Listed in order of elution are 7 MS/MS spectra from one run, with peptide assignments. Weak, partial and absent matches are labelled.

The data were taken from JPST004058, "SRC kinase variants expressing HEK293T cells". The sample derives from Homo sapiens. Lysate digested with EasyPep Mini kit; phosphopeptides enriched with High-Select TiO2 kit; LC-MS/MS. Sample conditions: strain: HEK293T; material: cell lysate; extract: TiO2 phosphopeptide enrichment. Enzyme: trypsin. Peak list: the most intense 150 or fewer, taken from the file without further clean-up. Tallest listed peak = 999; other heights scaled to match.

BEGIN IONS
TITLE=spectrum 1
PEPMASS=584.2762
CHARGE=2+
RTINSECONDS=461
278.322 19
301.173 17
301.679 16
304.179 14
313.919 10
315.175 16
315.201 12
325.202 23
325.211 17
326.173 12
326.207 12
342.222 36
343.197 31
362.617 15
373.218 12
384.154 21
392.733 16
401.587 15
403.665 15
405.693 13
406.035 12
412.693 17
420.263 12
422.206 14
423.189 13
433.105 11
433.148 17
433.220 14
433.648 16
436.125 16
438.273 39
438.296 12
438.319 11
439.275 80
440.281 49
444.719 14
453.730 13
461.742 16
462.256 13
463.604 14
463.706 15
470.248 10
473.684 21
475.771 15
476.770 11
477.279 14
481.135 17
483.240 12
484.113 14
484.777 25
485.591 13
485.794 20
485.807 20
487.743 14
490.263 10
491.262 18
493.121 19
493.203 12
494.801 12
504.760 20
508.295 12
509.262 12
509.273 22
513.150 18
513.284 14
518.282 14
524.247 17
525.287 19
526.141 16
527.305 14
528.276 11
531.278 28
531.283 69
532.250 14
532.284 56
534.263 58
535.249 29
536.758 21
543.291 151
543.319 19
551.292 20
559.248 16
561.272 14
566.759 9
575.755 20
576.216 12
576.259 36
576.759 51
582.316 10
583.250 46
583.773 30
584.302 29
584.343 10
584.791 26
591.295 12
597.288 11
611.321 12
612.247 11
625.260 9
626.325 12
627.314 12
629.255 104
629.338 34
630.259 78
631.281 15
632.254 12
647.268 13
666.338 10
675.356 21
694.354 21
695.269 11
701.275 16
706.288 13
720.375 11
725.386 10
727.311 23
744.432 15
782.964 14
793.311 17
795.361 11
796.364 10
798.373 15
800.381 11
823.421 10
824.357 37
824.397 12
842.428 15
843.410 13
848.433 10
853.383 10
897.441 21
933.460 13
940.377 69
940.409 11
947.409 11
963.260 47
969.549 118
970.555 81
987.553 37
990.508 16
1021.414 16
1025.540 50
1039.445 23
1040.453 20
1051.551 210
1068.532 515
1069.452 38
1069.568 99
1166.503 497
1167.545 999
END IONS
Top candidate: KVDTT(+79.97)PNQGK (confidence 60%); else KVDT(+79.97)TPNQGK (confidence 25%)
Too few site-determining ions to place the modification firmly.
Fragment ions under the best match:
  315.201 a3
  326.173 b3-NH3
  343.197 b3
  543.291 y5
  575.755 prec-NH3++
  625.260 b5
  626.325 y6-H3PO4
  706.288 y6-H2O
  940.377 y8
  1039.445 y9
  1040.453 y9 iso1
  1167.545 prec

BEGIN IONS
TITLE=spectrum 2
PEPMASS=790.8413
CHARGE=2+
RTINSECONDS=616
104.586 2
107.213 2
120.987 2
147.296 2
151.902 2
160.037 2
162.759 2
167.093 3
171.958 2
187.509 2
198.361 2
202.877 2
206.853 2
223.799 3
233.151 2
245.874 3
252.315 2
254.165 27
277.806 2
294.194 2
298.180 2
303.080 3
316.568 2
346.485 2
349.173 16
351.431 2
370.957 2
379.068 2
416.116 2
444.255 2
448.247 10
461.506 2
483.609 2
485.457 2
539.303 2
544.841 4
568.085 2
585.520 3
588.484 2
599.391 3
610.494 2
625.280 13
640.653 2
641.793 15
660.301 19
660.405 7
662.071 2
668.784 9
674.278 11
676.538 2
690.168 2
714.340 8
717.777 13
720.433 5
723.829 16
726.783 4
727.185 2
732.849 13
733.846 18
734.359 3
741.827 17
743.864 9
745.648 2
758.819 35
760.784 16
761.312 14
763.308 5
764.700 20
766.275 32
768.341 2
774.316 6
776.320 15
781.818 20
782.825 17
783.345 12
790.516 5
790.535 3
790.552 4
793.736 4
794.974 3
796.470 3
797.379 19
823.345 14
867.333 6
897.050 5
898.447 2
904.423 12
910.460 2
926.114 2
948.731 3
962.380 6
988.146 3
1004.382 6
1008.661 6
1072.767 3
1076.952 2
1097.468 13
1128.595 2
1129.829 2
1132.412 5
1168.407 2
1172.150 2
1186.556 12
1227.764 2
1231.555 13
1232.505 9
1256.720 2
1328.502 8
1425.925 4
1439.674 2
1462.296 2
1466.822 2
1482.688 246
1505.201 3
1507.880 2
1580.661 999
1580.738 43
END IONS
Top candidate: RPS(+79.97)TEDTHEVDSK (confidence 45%); else RPST(+79.97)EDTHEVDSK (confidence 35%); else RPSTEDT(+79.97)HEVDSK (confidence 5%)
Too few site-determining ions to place the modification firmly.
Fragment ions under the best match:
  254.165 b2
  349.173 y3
  448.247 y4
  625.280 b11-H3PO4++
  668.784 b12-H3PO4++
  674.278 b11++
  714.340 y6
  717.777 b12++
  766.275 b6
  781.818 prec-H2O++
  797.379 y7-H2O
  867.333 b7
  1004.382 b8
  1232.505 b10
  1580.661 prec

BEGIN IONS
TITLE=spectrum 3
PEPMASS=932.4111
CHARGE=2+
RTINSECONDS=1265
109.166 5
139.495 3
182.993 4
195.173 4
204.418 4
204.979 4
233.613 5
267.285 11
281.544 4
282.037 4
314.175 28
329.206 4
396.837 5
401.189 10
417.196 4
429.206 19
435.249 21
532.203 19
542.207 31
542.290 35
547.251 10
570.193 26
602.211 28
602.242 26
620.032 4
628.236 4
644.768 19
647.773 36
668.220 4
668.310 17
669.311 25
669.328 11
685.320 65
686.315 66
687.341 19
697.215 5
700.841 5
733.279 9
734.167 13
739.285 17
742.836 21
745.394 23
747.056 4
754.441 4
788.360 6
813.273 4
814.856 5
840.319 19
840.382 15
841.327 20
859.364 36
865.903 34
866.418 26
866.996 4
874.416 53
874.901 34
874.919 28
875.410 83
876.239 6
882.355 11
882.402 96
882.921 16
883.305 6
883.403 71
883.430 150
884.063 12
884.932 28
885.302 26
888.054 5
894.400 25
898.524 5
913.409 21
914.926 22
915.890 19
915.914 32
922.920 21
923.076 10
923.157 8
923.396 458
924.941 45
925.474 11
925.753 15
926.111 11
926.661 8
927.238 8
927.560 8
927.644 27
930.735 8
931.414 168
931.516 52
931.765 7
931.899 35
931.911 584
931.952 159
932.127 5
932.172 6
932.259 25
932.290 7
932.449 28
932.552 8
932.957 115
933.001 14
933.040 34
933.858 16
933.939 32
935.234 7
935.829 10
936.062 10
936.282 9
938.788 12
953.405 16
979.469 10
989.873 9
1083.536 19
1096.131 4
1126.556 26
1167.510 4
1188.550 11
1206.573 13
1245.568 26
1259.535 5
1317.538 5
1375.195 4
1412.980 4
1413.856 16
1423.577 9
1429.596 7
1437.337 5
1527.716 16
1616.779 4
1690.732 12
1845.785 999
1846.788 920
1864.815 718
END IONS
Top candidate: QQIAEDPELTHS(+79.97)SSNK (confidence 30%); else QQIAEDPELTHSS(+79.97)SNK (confidence 30%); else QQIAEDPELTHSSS(+79.97)NK (confidence 25%)
Too few site-determining ions to place the modification firmly.
Fragment ions under the best match:
  314.175 int(IAE)
  602.211 y5
  647.773 y11++
  685.320 b6
  739.285 y6
  840.319 y7
  841.327 y7 iso1
  859.364 b15++
  883.430 prec-H3PO4++
  894.400 b8-NH3
  923.396 prec-H2O++
  953.405 y8
  1245.568 b11-NH3
  1423.577 y12
  1429.596 b12

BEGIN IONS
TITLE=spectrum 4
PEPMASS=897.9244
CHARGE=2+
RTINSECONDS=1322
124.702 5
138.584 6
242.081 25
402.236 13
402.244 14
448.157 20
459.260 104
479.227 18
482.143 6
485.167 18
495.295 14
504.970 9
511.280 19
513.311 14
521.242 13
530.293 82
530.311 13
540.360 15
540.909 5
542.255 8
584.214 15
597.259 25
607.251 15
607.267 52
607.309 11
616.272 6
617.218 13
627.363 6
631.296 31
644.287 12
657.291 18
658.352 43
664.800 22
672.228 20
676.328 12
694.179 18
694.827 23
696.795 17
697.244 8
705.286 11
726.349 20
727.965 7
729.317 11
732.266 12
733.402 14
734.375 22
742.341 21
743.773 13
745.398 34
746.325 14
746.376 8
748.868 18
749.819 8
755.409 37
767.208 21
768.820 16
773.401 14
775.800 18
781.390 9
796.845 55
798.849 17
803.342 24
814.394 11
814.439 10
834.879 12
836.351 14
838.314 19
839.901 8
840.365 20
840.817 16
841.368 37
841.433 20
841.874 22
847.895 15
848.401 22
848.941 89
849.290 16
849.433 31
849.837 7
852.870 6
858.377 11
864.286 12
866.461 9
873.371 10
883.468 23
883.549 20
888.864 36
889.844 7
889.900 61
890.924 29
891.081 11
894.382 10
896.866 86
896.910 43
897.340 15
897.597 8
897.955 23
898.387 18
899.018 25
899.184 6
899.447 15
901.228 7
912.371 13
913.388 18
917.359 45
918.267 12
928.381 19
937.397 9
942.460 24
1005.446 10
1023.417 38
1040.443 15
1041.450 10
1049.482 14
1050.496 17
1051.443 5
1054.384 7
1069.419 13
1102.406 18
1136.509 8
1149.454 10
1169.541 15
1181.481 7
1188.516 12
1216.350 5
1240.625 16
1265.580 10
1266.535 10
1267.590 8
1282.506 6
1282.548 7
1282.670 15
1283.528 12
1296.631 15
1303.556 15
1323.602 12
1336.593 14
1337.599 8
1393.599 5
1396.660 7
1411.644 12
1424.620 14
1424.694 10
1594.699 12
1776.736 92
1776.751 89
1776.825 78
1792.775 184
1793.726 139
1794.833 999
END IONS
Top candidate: LALSQNQQS(+79.97)SGAAGPTGK (confidence 70%); else LALSQNQQSS(+79.97)GAAGPTGK (confidence 25%)
Too few site-determining ions to place the modification firmly.
Fragment ions under the best match:
  402.236 y4
  459.260 y5
  495.295 b5-H2O
  513.311 b5
  530.293 y6
  658.352 y8
  696.795 y14-H2O++
  745.398 y9
  755.409 b7
  796.845 y16-H2O++
  814.394 y10-H3PO4
  841.368 y17++
  841.874 y17++ iso1
  848.941 prec-H3PO4++
  883.468 b8
  894.382 y10-H2O
  912.371 y10
  942.460 y11-H3PO4
  1023.417 y11-NH3
  1040.443 y11
  1041.450 y11 iso1
  1265.580 b12
  1282.548 y13
  1336.593 b13
  1337.599 b13 iso1
  1393.599 b14
  1794.833 prec

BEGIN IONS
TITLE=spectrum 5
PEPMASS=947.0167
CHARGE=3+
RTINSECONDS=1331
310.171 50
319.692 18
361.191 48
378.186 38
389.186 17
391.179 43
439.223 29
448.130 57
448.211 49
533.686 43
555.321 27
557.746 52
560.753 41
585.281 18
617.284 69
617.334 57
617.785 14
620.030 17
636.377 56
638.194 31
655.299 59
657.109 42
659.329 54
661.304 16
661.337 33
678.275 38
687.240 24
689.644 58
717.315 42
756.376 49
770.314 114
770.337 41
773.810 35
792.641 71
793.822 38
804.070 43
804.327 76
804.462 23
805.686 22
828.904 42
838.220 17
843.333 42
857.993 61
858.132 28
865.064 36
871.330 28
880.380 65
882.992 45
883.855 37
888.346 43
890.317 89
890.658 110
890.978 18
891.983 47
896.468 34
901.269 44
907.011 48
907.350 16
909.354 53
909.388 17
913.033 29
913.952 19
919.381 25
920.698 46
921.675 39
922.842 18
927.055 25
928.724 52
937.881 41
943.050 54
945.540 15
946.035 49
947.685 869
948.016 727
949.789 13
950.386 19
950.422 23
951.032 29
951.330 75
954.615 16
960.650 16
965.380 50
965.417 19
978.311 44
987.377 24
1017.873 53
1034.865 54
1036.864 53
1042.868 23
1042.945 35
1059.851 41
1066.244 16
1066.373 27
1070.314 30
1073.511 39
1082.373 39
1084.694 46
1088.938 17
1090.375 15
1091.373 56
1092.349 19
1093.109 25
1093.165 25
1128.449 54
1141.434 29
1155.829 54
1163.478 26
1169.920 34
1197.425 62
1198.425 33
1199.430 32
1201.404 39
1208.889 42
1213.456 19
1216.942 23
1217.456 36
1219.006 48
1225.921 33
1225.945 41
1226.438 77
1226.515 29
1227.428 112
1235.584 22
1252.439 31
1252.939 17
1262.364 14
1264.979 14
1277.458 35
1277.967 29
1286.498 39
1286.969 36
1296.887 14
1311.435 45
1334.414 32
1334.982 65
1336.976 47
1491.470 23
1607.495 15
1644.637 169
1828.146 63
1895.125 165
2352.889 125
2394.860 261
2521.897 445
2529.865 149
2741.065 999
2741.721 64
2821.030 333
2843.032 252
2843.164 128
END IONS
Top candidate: GLM(+15.99)AGGRPEGQY(+79.97)SEDEDT(+79.97)DTDEYK (confidence 65%); else GLM(+15.99)AGGRPEGQYS(+79.97)EDEDT(+79.97)DTDEYK (confidence 35%)
Too few site-determining ions to place the modification firmly.
Fragment ions under the best match:
  310.171 y2
  361.191 a4
  389.186 b4
  439.223 y3
  533.686 y8++
  655.299 y5
  659.329 b7
  756.376 b8
  770.314 y6
  890.317 y22+++
  890.658 y22+++ iso1
  951.330 y7
  1066.373 y8
  1197.425 y19++
  1216.942 y20-H2O++
  1225.921 y20++
  1252.439 y21-H2O++
  1252.939 y21-H2O++ iso1
  1334.982 y22++
  1644.637 b15
  2352.889 y20-H3PO4
  2521.897 y21
  2529.865 b22

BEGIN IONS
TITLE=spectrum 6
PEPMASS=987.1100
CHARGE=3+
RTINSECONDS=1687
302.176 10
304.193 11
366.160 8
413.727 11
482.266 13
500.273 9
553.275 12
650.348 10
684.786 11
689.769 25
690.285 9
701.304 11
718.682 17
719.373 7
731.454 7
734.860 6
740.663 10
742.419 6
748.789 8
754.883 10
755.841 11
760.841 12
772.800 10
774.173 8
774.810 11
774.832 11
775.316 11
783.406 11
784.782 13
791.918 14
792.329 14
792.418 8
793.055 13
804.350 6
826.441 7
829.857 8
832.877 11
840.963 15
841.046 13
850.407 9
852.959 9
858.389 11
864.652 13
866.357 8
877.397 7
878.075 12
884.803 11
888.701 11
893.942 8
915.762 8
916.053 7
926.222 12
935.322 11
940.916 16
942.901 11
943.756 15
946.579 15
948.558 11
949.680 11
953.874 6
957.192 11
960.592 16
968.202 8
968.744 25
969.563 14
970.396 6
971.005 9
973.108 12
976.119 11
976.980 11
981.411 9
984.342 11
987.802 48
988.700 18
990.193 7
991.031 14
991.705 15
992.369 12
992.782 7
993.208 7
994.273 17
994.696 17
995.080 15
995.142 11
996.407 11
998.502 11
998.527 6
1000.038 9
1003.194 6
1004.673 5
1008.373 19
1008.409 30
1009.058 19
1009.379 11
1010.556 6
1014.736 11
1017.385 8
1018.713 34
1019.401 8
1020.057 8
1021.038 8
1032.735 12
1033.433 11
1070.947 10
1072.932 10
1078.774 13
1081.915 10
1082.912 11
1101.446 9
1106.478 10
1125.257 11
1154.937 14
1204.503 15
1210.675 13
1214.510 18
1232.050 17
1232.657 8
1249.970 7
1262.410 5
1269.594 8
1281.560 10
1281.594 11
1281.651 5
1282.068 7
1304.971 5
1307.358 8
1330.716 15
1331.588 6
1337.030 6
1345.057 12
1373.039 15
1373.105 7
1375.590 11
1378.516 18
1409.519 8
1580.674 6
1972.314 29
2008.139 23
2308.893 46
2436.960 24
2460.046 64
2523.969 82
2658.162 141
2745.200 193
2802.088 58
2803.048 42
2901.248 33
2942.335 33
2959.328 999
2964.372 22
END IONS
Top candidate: TLSPTPASATAPTSQGIPTSDEES(+79.97)T(+79.97)PKK (confidence 35%); else TLSPTPASATAPTSQGIPTS(+79.97)DEEST(+79.97)PKK (confidence 35%); else TLSPTPASATAPTSQGIPT(+79.97)SDEEST(+79.97)PKK (confidence 15%); else something unlisted (confidence 15%)
Too few site-determining ions to place the modification firmly.
Fragment ions under the best match:
  302.176 b3
  482.266 b5-H2O
  500.273 b5
  553.275 y4
  650.348 b7-H2O
  689.769 y11++
  774.810 y13++
  775.316 y13++ iso1
  826.441 b9
  829.857 y14-H2O++
  981.411 y17++
  998.502 b11
  1008.409 y18-NH3++
  1232.050 y24-H3PO4++
  1373.105 y26++
  1378.516 y11
  2460.046 y23
  2658.162 y25
  2745.200 y26
  2959.328 prec

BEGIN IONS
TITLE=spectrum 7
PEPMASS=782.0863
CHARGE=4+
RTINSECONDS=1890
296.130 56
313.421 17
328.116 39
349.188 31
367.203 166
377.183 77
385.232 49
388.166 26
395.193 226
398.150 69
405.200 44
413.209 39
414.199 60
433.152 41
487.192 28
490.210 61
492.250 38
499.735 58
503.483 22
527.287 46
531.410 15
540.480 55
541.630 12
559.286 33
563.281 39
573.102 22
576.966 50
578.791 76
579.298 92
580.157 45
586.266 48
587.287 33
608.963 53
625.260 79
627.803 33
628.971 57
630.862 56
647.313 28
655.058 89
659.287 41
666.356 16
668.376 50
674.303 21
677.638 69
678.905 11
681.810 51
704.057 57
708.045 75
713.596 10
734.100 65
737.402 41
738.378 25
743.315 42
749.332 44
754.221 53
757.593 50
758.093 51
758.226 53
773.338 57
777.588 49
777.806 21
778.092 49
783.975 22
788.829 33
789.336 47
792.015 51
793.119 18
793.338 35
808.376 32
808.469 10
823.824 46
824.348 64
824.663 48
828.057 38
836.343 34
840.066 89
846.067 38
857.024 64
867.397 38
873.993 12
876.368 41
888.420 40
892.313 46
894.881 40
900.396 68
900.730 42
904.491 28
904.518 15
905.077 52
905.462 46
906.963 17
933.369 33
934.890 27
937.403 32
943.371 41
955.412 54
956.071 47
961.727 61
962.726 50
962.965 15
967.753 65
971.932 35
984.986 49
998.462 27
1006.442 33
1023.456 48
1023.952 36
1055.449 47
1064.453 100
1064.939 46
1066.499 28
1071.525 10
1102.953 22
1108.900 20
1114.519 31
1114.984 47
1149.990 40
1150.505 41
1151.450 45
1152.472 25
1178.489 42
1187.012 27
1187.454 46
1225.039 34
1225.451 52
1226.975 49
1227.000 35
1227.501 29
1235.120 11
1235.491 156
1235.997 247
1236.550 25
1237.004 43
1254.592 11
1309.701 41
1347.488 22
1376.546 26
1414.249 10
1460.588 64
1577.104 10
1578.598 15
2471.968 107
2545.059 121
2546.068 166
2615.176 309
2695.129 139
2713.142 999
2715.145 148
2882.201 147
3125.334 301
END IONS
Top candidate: EPSVPASC(+57.02)AVSATYERS(+79.97)PS(+79.97)PAHLPDDPK (confidence 35%); else EPSVPASC(+57.02)AVSATY(+79.97)ERSPS(+79.97)PAHLPDDPK (confidence 5%); else EPSVPASC(+57.02)AVSATY(+79.97)ERS(+79.97)PSPAHLPDDPK (confidence 5%); else something unlisted (confidence 55%)
Too few site-determining ions to place the modification firmly.
Fragment ions under the best match:
  296.130 b3-H2O
  328.116 int(PDD)
  395.193 b4-H2O
  413.209 b4
  433.152 int(PS(+79.97)PA)
  492.250 b5-H2O
  563.281 b6-H2O
  586.266 int(PASC(+57.02)AV)
  666.356 y6-H2O
  757.593 prec-H3PO4++++
  777.588 prec-H2O++++
  788.829 y13++
  789.336 y13++ iso1
  934.890 y15++
  971.932 y17-H3PO4++
  998.462 b10
  1055.449 y18-H2O++
  1064.453 y18++
  1236.550 y11-NH3
  2545.059 y22
  2546.068 y22 iso1
  2615.176 y24-H3PO4
  2695.129 y24-H2O
  2713.142 y24
  2882.201 b26
  3125.334 prec